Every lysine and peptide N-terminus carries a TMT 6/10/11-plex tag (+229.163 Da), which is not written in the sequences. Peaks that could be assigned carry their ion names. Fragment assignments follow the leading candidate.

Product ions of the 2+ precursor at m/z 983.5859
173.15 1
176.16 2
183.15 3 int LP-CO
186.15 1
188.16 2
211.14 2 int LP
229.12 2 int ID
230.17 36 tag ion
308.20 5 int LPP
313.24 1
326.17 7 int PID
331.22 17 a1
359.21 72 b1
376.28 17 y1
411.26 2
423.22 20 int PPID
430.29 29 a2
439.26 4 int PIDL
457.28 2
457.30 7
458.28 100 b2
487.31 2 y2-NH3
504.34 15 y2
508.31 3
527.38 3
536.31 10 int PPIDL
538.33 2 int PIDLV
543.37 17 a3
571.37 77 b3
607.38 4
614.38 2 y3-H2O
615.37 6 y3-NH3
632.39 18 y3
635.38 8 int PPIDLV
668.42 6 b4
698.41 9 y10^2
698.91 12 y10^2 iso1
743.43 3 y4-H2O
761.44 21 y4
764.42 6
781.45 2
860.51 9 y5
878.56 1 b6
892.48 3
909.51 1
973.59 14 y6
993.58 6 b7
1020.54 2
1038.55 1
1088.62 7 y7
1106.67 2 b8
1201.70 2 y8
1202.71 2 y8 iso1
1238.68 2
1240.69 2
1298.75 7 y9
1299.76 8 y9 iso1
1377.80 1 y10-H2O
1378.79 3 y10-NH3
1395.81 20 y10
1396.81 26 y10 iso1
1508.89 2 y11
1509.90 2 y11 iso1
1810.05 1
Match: EVLPPIDLVEQQK, probability 99%
Mods: only the fixed ones | Molecular formula: C84[13C]8H154N18[15N]2O26 | Precursor error: +1.0 ppm | Explained intensity: 93% | Bonds covered: 12 of 12 | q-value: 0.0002 | Protein match: NADH dehydrogenase [ubiquinone] 1 alpha subcomplex subunit 7 (ND-B14.5A, Q8SYB3) | Residues: 65-77 | Species: Drosophila melanogaster

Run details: Derived from Drosophila melanogaster. Sample conditions: run type: fraction series; strain: w1118; material: thorax (skeletal muscle), male; mixed conditions: age 1 week and 8 weeks; fraction: 15. Protein cleavage by trypsin. Fragmentation was carried out by HCD, with Orbitrap Fusion as the instrument.